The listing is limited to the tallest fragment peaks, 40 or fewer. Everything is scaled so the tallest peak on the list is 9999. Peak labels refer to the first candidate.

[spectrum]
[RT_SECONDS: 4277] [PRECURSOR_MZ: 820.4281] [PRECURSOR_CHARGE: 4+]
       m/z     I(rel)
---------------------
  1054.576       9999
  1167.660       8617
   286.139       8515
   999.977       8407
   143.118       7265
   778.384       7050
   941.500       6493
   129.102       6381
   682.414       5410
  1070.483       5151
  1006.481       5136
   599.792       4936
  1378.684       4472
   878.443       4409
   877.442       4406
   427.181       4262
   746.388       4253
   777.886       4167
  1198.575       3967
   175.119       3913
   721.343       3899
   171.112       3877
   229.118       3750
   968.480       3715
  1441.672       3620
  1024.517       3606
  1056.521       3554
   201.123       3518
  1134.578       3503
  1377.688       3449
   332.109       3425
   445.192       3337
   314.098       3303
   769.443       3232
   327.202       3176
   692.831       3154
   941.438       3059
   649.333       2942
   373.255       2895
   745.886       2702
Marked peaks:
y1	175.119
y3	373.255
y5	649.333
y7	941.438
y8	1070.483
y9	1198.575
y9^2	599.792
y10^2	692.831
y11	1441.672
y11^2	721.343
y12^2	777.886
y16^2	999.977
y17^2	1056.521
b2	171.112
b3	286.139
b9	941.500
b10	1054.576
b11	1167.660
y7-CH4SO	877.442
y8-CH4SO	1006.481
y9-CH4SO	1134.578
y12-CH4SO^2	745.886
y17-CH4SO^2	1024.517
a2	143.118
int. LS	201.123
int. LD	229.118
int. DES-H2O	314.098
int. PTK	327.202
int. DES	332.109
int. IDES	445.192
int. PTKELL	682.414
y12-CH4SO^2+i	746.388
y12^2+i	778.384
y7-CH4SO+i	878.443
Interpretation: GLDLSPTKELLIDESLIGWKEYEM[+15.9949]EVVR (near certain, 99%)
Modified residues: oxidation on M24; Matched intensity: 86%; Cleavages seen: 15 of 27; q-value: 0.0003; From protein: Carbamoyl phosphate synthase large chain (carB, P63737); Protein's organism: Escherichia coli; Residues whose order the peaks leave open: G1-L2, L4-E9, D13-L16, Y22-E23, M24-E25

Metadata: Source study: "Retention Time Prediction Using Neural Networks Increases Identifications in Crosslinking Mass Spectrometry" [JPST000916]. Sample source (organism): Escherichia coli. Sample details: material: Fanconi anaemia monoubiquitin ligase complex; extract: SCX fractionation; fraction: SCX 25 to 28. Proteolytic enzyme: trypsin. Which instrument? Q Exactive.